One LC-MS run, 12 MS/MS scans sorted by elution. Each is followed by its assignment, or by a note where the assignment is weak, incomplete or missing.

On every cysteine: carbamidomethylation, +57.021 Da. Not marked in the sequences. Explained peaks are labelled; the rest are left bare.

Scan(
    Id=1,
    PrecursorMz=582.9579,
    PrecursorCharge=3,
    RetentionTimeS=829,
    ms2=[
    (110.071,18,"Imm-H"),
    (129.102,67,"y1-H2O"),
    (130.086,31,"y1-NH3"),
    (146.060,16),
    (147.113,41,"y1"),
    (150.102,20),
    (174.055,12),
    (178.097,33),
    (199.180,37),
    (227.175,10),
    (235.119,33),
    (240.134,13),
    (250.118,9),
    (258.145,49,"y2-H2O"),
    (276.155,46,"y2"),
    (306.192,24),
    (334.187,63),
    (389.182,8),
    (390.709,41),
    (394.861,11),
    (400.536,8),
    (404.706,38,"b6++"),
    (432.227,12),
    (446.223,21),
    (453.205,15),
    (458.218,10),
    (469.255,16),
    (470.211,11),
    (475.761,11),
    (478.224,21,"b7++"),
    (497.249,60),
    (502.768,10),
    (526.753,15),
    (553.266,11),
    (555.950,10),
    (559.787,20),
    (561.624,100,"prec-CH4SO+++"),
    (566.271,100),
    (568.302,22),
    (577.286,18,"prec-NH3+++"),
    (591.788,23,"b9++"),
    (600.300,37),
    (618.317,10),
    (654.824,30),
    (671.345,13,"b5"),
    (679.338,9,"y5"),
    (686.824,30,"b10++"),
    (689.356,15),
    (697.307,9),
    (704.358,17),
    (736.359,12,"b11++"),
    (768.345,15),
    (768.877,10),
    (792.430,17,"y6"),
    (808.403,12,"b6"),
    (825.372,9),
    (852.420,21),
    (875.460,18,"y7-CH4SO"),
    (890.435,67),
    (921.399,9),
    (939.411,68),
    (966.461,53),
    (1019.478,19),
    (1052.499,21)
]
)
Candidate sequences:
- RKEQEHM(+15.99)INW(+3.99)VEK - 0.90
Modifications: oxidation on M7 and oxidation to kynurenine on W10 | Error: -0.0 ppm | Species: Homo sapiens | Measured neutral mass: 1745.852 Da

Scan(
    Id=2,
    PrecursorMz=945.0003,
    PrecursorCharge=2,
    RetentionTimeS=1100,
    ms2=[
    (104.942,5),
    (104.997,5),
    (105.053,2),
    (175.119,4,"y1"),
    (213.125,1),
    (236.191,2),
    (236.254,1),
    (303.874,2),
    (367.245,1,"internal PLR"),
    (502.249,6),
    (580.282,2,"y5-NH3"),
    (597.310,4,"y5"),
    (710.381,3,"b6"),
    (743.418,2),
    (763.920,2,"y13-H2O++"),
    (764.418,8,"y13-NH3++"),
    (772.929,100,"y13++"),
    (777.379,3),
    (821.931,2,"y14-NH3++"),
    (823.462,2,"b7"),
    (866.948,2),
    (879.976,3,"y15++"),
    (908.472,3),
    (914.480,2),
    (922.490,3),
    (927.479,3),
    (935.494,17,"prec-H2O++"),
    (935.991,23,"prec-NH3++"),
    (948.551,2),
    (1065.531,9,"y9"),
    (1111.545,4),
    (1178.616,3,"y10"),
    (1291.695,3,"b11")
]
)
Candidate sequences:
- EVDPLRIPPHHPHTSR picked at isotope +1 - 0.90
Modifications: none | Species: Homo sapiens | Measured neutral mass: 1887.986 Da (M+1 peak)

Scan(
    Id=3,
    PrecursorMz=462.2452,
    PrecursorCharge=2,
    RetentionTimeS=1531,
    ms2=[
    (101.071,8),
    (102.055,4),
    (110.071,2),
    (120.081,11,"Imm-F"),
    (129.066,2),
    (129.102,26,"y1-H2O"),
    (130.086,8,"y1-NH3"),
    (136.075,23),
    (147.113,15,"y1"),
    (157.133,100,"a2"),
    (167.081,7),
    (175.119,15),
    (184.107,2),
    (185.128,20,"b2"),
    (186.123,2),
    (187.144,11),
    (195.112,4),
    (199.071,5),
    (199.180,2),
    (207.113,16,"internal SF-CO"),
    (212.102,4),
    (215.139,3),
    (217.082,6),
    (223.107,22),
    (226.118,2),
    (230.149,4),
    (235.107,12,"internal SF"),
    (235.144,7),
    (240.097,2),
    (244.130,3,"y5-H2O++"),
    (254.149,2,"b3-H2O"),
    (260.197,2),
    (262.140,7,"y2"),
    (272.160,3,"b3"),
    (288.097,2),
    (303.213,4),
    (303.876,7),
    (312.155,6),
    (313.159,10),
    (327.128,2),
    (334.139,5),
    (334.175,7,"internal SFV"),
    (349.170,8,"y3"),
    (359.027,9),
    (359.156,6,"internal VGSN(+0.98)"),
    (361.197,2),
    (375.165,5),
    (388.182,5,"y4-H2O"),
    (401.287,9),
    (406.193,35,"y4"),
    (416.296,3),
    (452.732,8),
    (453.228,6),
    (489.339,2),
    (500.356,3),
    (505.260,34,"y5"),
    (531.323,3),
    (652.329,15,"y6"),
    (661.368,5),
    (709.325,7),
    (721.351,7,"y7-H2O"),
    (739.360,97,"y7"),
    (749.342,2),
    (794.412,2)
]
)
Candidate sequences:
- AISFVGSN(+0.98)K - 0.99
Modifications: deamidation on N8 | Error: -0.2 ppm | Species: Homo sapiens | Measured neutral mass: 922.476 Da

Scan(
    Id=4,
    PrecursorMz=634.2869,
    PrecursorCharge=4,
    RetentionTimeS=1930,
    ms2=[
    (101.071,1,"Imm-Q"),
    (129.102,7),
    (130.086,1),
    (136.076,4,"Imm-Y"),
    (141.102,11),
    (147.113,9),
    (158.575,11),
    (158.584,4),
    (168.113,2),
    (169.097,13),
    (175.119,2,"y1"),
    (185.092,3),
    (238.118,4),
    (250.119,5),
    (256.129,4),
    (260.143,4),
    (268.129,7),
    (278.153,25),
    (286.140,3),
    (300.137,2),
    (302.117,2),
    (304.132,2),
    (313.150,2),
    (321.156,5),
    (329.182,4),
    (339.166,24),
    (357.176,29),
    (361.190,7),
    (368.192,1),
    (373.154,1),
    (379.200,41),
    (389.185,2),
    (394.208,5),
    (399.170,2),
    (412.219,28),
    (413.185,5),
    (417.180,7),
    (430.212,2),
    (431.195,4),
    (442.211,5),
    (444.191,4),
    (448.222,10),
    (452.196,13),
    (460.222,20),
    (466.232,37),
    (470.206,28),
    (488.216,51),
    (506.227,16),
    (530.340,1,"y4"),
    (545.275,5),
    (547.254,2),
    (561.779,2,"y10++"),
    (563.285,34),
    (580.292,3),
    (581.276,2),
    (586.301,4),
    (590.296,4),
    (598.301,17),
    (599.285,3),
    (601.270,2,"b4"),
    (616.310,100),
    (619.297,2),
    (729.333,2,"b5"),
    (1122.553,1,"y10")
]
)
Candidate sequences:
- ERWEQGQADYM(+15.99)GADSFDNIKR picked at isotope +2 - 0.50
- anything else - 0.50
Measured neutral mass: 2533.118 Da (M+2 peak)

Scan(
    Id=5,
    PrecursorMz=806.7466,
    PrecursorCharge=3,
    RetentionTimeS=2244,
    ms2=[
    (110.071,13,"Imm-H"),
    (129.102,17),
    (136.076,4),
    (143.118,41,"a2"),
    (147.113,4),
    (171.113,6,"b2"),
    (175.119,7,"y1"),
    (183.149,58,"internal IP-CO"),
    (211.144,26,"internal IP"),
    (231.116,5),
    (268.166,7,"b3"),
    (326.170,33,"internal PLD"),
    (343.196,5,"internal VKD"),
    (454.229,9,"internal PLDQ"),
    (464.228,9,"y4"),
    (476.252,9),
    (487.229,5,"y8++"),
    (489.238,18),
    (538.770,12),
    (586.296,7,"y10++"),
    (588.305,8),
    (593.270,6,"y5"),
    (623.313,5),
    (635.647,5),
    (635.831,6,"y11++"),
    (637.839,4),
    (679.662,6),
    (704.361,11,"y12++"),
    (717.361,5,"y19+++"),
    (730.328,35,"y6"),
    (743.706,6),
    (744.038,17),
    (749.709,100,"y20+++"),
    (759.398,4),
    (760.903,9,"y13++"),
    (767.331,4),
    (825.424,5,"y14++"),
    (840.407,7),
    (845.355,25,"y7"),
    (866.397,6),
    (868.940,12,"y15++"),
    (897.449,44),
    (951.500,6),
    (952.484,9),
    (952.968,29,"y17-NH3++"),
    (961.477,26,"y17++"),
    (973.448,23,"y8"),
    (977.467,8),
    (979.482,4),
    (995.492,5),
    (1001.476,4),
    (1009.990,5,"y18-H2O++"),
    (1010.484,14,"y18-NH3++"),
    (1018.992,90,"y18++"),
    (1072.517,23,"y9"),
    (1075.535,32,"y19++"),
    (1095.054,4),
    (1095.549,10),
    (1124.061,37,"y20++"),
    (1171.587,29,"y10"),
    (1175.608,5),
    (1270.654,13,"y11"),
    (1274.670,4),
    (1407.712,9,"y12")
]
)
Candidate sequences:
- GIPLDQGSELHVVVKDHETMGR picked at isotope +1 - 0.99
Modifications: none | Species: Homo sapiens | Measured neutral mass: 2417.218 Da (M+1 peak)

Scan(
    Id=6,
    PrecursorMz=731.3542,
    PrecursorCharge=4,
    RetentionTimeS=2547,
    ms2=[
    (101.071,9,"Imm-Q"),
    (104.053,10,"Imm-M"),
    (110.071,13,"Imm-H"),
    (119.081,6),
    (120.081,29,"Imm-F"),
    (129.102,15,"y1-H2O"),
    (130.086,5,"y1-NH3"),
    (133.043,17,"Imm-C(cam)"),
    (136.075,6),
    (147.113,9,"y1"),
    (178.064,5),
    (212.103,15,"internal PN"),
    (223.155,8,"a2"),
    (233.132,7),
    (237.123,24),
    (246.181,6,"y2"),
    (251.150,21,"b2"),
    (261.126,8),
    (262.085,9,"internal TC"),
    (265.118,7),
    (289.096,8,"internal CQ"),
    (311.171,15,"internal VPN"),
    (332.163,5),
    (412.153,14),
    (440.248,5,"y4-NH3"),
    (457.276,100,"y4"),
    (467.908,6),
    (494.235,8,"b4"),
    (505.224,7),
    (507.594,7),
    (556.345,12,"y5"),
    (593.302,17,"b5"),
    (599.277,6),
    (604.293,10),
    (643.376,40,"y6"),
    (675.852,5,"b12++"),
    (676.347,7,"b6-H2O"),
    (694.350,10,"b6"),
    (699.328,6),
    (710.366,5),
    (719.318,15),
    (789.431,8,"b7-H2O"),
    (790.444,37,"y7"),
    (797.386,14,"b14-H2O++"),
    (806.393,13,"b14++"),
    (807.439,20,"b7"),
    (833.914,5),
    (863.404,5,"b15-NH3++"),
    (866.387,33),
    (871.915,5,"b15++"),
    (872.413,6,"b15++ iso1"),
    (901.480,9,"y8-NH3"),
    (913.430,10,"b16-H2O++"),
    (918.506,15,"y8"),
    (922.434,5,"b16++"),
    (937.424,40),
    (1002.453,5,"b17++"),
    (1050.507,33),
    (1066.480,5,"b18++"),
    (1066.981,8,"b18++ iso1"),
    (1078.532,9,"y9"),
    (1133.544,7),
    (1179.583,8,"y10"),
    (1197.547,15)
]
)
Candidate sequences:
- HLQDVTLKEGQTCTMTCQFSVPNVK picked at isotope +1 - 0.99
Modifications: only the fixed ones | Species: Homo sapiens | Measured neutral mass: 2921.388 Da (M+1 peak)

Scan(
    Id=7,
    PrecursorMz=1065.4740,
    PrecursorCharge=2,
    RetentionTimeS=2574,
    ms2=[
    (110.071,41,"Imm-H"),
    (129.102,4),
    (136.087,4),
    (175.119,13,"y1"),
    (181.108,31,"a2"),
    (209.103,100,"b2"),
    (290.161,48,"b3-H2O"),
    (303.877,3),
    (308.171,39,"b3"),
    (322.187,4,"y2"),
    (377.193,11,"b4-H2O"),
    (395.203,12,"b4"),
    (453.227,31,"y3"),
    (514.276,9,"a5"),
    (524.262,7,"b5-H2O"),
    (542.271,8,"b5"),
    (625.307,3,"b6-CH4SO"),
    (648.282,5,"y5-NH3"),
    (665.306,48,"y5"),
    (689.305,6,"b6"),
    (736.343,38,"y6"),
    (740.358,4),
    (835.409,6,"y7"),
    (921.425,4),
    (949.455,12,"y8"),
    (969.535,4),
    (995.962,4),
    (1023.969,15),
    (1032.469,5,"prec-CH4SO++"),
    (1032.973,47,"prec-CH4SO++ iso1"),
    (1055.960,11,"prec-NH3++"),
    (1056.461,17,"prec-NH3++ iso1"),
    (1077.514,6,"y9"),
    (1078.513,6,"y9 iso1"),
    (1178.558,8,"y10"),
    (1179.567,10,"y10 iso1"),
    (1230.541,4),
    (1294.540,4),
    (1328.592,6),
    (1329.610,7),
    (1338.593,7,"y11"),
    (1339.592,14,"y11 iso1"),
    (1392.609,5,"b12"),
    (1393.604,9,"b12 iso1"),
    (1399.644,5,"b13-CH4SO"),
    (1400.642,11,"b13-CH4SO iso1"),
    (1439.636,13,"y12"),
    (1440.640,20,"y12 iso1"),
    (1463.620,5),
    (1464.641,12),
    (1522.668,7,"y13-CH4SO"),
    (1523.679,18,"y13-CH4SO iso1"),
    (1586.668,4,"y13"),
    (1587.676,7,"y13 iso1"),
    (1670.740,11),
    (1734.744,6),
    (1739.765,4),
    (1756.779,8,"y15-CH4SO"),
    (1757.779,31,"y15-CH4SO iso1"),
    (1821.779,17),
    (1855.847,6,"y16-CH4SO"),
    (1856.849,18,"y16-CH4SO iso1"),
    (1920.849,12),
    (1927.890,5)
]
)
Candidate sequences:
- HAVSFM(+15.99)TCTQNVAPDMFR picked at isotope +2 - 0.99
Modifications: oxidation on M6 | Species: Homo sapiens | Measured neutral mass: 2128.933 Da (M+2 peak)

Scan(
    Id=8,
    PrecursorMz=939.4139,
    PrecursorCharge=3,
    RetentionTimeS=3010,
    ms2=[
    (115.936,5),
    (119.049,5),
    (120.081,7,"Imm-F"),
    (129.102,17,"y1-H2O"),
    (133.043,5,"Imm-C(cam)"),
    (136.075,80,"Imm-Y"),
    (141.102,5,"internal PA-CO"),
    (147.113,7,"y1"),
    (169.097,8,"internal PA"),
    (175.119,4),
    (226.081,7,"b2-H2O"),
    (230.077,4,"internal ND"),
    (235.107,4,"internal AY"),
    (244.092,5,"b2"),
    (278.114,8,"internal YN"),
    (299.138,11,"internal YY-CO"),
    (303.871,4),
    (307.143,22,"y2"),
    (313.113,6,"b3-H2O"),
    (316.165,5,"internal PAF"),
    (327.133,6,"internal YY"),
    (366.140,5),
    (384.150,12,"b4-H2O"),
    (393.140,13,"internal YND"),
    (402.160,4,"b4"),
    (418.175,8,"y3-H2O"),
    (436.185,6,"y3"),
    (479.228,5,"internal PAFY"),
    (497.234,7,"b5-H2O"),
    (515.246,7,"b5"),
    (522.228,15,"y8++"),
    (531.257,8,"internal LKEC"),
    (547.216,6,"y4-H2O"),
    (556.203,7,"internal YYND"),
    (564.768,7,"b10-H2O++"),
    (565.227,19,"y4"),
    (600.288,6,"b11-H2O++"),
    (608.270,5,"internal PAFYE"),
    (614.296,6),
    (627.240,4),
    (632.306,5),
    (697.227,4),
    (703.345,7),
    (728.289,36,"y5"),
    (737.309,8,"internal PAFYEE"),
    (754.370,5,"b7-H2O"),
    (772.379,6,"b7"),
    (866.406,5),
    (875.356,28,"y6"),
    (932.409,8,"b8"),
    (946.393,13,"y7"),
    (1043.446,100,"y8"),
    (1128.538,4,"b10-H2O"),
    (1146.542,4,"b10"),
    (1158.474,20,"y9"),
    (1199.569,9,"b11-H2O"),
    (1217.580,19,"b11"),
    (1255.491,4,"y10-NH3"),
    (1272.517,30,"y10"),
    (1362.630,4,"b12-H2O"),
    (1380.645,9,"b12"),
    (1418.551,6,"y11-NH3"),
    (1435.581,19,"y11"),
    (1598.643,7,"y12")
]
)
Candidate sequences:
- ENSALKECLTAYYNDPAFYEECK picked at isotope +1 - 0.99
Modifications: only the fixed ones | Species: Homo sapiens | Measured neutral mass: 2815.220 Da (M+1 peak)

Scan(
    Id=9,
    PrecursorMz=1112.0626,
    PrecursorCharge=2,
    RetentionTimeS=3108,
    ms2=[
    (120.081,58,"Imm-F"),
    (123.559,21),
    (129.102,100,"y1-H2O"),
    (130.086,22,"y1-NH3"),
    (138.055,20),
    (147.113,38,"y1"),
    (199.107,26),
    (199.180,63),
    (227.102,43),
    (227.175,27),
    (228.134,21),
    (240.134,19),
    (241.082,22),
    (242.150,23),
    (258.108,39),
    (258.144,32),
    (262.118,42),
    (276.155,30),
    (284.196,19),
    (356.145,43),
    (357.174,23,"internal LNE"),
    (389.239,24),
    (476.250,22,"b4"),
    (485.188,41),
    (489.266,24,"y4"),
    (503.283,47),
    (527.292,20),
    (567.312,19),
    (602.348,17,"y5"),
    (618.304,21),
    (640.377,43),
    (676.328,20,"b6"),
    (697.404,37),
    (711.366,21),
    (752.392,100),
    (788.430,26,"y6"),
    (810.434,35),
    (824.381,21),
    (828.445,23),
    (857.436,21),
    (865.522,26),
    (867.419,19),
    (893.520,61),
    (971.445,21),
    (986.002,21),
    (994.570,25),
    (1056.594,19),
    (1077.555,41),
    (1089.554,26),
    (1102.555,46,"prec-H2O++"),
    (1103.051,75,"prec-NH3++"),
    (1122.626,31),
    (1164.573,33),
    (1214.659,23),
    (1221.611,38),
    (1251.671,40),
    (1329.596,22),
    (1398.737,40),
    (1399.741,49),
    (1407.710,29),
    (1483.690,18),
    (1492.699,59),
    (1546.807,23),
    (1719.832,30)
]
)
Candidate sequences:
- AFKEAEFGQ(+0.98)GTGPIWLNEVK picked at isotope +1 - 0.85
- AFKEAEFGQGTGPIWLNEVK picked at isotope +2 - 0.05
A deamidated peptide is hard to tell from a heavier isotope of the unmodified one.
Modifications: deamidation on Q9 | Species: Homo sapiens | Measured neutral mass: 2222.111 Da (M+1 peak)

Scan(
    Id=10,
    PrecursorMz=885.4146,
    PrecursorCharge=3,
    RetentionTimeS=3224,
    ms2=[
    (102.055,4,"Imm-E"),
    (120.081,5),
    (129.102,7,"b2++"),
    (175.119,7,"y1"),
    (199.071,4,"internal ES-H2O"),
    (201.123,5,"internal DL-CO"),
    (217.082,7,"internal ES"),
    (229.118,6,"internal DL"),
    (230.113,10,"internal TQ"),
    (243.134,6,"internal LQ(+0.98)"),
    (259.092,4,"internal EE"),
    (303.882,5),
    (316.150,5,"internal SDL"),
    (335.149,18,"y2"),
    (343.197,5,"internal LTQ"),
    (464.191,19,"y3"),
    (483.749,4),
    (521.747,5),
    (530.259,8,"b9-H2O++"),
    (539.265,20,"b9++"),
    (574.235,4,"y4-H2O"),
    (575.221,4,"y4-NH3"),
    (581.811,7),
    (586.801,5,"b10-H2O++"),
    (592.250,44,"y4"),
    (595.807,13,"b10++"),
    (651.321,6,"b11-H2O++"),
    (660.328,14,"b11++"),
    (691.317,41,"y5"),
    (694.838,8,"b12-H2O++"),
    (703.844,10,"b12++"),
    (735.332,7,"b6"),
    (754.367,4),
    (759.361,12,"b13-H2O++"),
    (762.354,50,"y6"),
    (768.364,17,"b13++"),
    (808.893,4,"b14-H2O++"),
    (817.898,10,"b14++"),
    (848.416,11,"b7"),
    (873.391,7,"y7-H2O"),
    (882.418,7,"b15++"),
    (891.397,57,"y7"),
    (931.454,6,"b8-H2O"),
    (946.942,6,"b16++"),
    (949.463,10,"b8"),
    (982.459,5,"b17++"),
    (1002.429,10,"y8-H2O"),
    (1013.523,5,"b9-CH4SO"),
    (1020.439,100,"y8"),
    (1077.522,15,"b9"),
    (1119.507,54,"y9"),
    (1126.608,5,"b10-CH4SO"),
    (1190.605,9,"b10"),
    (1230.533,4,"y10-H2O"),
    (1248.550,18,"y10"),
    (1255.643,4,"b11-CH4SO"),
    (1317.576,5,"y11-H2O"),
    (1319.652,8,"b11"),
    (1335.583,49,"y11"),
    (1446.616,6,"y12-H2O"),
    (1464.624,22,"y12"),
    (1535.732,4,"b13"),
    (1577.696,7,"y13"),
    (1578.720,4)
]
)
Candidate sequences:
- KKM(+15.99)ESDLTQLQ(+0.98)SEVEEAVQECR - 0.99
Modifications: oxidation on M3 and deamidation on Q11 | Error: +0.3 ppm | Species: Homo sapiens | Measured neutral mass: 2653.222 Da

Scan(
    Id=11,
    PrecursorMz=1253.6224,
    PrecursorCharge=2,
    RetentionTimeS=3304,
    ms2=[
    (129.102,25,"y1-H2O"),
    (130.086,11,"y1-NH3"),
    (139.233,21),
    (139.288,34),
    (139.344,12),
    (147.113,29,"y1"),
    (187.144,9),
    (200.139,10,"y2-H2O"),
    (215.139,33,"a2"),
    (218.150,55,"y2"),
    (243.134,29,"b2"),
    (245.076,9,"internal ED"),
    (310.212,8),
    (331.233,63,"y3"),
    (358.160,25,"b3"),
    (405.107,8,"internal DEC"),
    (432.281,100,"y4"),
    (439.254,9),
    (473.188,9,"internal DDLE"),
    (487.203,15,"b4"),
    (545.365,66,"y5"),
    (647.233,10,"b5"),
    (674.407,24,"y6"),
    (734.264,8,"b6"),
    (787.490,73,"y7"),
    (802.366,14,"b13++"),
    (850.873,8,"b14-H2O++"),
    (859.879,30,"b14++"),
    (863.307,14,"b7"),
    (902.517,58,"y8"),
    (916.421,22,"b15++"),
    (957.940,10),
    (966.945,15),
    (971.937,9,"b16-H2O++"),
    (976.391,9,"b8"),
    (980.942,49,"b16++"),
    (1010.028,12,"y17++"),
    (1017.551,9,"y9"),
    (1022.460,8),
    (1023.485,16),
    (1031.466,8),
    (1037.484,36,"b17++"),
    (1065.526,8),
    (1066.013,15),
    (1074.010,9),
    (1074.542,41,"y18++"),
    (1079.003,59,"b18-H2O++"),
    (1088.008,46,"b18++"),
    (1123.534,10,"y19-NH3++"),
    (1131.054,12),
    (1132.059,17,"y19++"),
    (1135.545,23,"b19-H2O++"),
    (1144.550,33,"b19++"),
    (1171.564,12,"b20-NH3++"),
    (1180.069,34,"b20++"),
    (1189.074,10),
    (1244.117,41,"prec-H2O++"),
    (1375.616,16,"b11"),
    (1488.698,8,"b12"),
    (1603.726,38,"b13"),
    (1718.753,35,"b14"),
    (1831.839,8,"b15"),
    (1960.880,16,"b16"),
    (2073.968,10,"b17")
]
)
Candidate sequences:
- LEDECSELKRDIDDLELTLAK picked at isotope +1 - 0.99
Modifications: only the fixed ones | Species: Homo sapiens | Measured neutral mass: 2505.230 Da (M+1 peak)

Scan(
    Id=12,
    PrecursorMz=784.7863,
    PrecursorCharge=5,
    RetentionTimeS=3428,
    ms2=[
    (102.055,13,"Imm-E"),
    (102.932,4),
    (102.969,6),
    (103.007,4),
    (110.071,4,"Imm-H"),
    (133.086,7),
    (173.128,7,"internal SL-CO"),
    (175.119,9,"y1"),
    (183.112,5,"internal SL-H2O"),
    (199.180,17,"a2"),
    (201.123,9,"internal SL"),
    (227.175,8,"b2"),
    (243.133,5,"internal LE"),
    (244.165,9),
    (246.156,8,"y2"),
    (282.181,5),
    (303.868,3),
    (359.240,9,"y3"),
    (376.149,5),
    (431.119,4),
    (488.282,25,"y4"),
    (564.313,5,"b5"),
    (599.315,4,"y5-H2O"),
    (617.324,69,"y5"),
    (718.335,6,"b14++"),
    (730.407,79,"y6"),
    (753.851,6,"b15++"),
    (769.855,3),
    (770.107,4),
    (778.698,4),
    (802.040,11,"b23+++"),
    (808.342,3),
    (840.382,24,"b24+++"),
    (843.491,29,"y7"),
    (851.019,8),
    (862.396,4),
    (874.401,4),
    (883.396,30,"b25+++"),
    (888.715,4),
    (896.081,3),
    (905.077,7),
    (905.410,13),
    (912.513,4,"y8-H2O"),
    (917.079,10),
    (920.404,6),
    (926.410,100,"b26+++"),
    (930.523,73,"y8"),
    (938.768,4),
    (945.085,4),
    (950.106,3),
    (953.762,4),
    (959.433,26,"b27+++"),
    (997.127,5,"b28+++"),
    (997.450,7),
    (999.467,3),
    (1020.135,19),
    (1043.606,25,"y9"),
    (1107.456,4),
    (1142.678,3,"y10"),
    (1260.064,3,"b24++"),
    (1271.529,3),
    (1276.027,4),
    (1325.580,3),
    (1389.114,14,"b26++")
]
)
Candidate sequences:
- LLAEHGGGM(+15.99)DSLTHAGQRPCDLADEEVLSLLEELAR picked at isotope +1 - 0.98
Modifications: oxidation on M9 | Species: Homo sapiens | Measured neutral mass: 3918.895 Da (M+1 peak)

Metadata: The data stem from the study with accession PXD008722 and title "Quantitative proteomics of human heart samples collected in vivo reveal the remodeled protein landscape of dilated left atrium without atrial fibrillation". Species: Homo sapiens. Experimental condition: material: right atrium biopsy; clinical group: mitral valve regurgitation; fraction: 11. The protease here was trypsin. For these measurements the instrument was Q Exactive and fragmentation was done by HCD.